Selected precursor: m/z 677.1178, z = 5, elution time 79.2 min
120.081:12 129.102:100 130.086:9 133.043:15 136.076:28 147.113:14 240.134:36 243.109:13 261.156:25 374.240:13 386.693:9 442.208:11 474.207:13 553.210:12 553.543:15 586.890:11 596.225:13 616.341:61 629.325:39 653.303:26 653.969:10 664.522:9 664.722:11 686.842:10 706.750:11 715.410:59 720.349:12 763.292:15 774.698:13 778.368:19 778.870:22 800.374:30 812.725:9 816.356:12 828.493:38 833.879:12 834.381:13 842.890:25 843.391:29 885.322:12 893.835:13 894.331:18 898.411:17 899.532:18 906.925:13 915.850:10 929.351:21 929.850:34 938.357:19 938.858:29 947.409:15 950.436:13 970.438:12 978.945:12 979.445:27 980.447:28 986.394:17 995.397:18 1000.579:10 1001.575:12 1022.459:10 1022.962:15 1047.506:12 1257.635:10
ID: YARFDFM[+15.9949]LYAKPC[+57.0215]C[+57.0215]AVDPIENEEDRKK (good, 90%)
Calculated mass: 3380.5628 Da | Mass error: -3.0 ppm | Intensity explained: 34% | Backbone bonds with an ion: 10 of 26 | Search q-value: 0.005 | Observed mass: 3380.553 Da | Order not fixed by the main ion series: Y1-D5, A10-K11, P12-V16, P18-I19, E20-K26
Peak assignments: 129.10 y1-H2O, 629.33 y10 2+, 800.37 b6, 843.39 y14-NH3 2+, 980.45 y16 2+, 136.08 imm(Y), 653.30 b5, 947.41 b7, 133.04 imm(C(cam)), 147.11 y1, 774.70 y19 3+, 474.21 b7 2+, 720.35 y18 3+, 1047.51 y8, 120.08 imm(F), 1257.64 y10, 653.97 y16 3+, 686.84 y11 2+, 130.09 y1-NH3

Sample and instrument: For digestion, trypsin was used. Spectra from Orbitrap Exploris 480, fragmentation method HCD.